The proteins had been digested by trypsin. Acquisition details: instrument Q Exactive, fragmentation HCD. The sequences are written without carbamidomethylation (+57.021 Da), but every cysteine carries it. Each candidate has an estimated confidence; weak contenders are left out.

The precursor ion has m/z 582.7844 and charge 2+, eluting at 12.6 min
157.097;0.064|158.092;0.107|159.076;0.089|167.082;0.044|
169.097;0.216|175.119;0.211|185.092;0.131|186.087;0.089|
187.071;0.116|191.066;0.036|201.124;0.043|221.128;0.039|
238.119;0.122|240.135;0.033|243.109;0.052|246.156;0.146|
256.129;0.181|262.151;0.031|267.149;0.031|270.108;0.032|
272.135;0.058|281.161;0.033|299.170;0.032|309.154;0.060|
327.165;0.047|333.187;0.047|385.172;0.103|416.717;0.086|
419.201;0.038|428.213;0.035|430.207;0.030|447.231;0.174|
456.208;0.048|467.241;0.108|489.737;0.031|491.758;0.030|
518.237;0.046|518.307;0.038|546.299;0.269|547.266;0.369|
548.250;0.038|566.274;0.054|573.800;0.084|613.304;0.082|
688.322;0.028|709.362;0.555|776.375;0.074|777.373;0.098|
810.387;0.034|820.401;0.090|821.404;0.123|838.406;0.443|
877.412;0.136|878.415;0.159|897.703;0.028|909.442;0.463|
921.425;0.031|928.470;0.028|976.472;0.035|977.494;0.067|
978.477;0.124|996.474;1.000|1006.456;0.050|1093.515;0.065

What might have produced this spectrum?
1) APSAEYVNASR, very high, 99%

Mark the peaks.
| m/z | ion |
|---|---|
| 996.474 | y9 |
| 709.362 | y6 |
| 909.442 | y8 |
| 838.406 | y7 |
| 547.266 | y10 2+ |
| 546.299 | y5 |
| 169.097 | b2 |
| 175.119 | y1 |
| 256.129 | b3 |
| 447.231 | y4 |
| 185.092 | int. PS |
| 238.119 | b3-H2O |
| 158.092 | y1-NH3 |
| 385.172 | int. PSAE |
| 820.401 | y7-H2O |
| 186.087 | int. NA |
| 159.076 | int. SA |
| 157.097 | int. PS-CO |
| 309.154 | b4-H2O |
| 456.208 | b5 |
| 333.187 | y3 |
| 327.165 | b4 |
| 167.082 | int. PS-H2O |
| 428.213 | a5 |
| 299.170 | a4 |
| 489.737 | y9-H2O 2+ |
| 262.151 | y2 |
| 430.207 | y4-NH3 |

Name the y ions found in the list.
y1, y2, y3, y4, y5, y6, y7, y8, y9 and y10.

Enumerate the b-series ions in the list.
b2, b3, b4 and b5.

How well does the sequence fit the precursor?
The m/z calculates to 582.7858, so the error is -2.4 ppm.

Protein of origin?
Elongation factor 1-delta 1-like isoform X1 (LOC104238113, A0A1U7XW19, Nicotiana sylvestris), residues 46 to 56; it is shared, with other genes numbering 2.